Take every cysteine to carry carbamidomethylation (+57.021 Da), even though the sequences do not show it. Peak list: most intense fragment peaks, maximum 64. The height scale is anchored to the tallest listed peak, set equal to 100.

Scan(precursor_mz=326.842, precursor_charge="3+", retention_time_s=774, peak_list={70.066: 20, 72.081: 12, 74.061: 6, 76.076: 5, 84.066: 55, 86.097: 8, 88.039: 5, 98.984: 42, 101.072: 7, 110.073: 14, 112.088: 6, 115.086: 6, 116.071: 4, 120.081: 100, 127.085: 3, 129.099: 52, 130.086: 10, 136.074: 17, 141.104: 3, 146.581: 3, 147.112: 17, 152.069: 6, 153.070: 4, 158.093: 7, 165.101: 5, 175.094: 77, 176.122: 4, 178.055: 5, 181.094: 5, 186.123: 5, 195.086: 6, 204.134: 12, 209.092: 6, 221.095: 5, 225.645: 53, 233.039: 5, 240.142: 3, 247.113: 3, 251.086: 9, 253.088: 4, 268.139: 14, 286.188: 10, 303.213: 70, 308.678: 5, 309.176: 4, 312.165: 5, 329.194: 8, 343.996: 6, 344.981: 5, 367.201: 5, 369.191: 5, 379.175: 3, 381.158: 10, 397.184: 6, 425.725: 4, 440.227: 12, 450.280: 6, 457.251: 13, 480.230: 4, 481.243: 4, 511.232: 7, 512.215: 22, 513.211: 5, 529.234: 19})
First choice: QREDFKR
Est. probability: 80%
Alternatives: nothing close
Marked peaks: F immonium = 120.081, y2+ = 303.213, y3++ = 225.645, b4-NH3+ = 512.215, b4+ = 529.234, b2-NH3+ = 268.139, y2-NH3+ = 286.188, y1-NH3+ = 158.093, a1+ = 101.072, b4-H2O+ = 511.232, y3+ = 450.280, R-NH3 immonium = 112.088, b3-NH3+ = 397.184, D immonium = 88.039, y6++ = 425.725

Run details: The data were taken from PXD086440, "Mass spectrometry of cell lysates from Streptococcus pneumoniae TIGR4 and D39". Species in the dataset: Streptococcus pneumoniae TIGR4 and Streptococcus pneumoniae D39. Sample details: strain: TIGR4; genotype: wild type; material: cell lysate; extract: size-exclusion fractions 4-5, >10 kDa, SDS-PAGE band. For digestion, trypsin was used. MS used: Q Exactive HF.